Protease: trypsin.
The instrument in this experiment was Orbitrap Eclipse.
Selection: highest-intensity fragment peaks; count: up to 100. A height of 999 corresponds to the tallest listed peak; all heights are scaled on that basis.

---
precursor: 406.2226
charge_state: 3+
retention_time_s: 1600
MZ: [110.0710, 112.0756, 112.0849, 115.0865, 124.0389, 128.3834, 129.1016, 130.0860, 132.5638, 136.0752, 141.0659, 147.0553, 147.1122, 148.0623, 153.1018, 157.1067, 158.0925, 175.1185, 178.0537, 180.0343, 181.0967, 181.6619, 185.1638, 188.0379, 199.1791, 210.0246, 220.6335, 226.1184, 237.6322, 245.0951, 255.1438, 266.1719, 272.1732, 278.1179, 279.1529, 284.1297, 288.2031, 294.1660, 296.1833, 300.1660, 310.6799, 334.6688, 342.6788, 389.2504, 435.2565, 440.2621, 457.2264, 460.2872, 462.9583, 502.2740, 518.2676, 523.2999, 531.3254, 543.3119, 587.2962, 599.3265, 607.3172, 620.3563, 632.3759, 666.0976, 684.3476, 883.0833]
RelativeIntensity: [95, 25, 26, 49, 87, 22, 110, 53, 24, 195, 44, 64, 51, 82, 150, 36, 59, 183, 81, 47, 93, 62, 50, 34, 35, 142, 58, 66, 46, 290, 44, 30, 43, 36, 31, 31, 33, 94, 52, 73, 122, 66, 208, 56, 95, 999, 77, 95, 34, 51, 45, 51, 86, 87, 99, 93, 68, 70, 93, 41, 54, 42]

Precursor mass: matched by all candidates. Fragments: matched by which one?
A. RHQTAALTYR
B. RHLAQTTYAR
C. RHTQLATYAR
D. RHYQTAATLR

RHYQTAATLR, candidate D.

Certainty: almost certain
Peak identities:
m/z 175.1185: y1
m/z 288.2031: y2
m/z 389.2504: y3
m/z 460.2872: y4
m/z 531.3254: y5
m/z 632.3759: y6
m/z 294.1660: b2
m/z 457.2264: b3
m/z 157.1067: y1-H2O
m/z 158.0925: y1-NH3
m/z 334.6688: b5-H2O^2
m/z 266.1719: a2
m/z 110.0710: imm. H
m/z 136.0752: imm. Y